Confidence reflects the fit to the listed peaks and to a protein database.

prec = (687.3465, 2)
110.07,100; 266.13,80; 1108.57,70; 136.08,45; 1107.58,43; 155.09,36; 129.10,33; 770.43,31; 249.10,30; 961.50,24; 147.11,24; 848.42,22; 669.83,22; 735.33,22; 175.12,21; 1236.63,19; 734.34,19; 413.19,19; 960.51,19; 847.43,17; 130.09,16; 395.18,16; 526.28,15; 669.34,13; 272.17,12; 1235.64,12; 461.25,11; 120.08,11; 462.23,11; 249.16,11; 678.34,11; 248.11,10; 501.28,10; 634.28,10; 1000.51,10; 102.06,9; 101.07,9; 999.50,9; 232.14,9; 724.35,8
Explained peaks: 175.12 y1; 232.14 y2; 462.23 y4; 634.28 y6; 735.33 y7; 848.42 y8; 961.50 y9; 1108.57 y10; 1236.63 y11; 266.13 b2; 413.19 b3; 526.28 b4; 248.11 b2-H2O; 249.10 b2-NH3; 395.18 b3-H2O; 678.34 precursor-H2O²⁺; 101.07 imm. Q; 110.07 imm. H; 120.08 imm. F
Best candidate: HQFLLTGDTQ[Deamidated]GR
Confidence: 95%
Runners-up: HQFLLTGDTQGR via the M+1 peak, probability 5%
Calculated monoisotopic mass: 1372.6735 Da | Protein's organism: Homo sapiens | Observed mass: 1372.678 Da

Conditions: The sample was obtained from Homo sapiens. Sample details: material: blood plasma; clinical group: obesity; extract: undepleted plasma digest. The digestion used trypsin. Acquired with HCD fragmentation.